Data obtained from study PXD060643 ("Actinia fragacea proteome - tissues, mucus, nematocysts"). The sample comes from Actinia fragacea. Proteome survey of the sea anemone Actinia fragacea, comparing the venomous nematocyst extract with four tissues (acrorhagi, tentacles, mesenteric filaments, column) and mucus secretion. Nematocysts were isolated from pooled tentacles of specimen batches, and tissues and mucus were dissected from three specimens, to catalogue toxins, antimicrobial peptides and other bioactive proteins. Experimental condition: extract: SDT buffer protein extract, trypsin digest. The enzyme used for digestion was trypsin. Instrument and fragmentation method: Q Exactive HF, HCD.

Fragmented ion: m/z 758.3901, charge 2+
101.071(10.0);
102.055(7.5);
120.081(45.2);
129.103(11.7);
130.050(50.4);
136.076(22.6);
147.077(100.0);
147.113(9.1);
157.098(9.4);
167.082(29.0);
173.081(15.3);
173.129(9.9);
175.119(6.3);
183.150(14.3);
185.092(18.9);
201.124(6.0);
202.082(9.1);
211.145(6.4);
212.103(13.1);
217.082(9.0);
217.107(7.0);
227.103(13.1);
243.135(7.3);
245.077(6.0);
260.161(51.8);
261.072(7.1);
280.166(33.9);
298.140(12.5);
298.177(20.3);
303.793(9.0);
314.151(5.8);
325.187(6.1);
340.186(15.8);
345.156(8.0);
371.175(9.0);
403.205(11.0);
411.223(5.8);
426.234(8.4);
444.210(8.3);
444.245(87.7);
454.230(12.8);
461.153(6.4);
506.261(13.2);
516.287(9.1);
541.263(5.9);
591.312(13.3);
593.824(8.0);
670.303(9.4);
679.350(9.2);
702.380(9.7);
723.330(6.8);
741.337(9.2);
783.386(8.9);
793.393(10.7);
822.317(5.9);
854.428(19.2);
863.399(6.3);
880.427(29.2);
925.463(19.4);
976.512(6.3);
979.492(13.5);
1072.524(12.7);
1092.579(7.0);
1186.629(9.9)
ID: APEINSEIAFPSLQ - almost certain
Modifications: none
Molecular formula: C68H106N16O23
Monoisotopic mass: 1514.7617 Da
Explained intensity: 68%
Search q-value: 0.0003
Cleavage: one end was not made by the enzyme
Annotated peaks: 147.077 is y1+, 260.161 is y2+, 444.245 is y4+, 591.312 is y5+, 298.140 is b3+, 411.223 is b4+, 741.337 is b7+, 854.428 is b8+, 925.463 is b9+, 1072.524 is b10+, 130.050 is y1-NH3+, 243.135 is y2-NH3+, 426.234 is y4-H2O+, 723.330 is b7-H2O+, 157.098 is int PS-CO, 167.082 is int PS-H2O, 173.129 is int SL-CO, 185.092 is int PS, 201.124 is int SL, 202.082 is int NS, 217.082 is int SE, 227.103 is int PE, 280.166 is int PSL-H2O, 298.177 is int PSL, 340.186 is int PEI, 444.210 is int EINS, 454.230 is int PEIN, 541.263 is int PEINS, 670.303 is int PEINSE, 101.071 is imm(Q), 102.055 is imm(E), 120.081 is imm(F)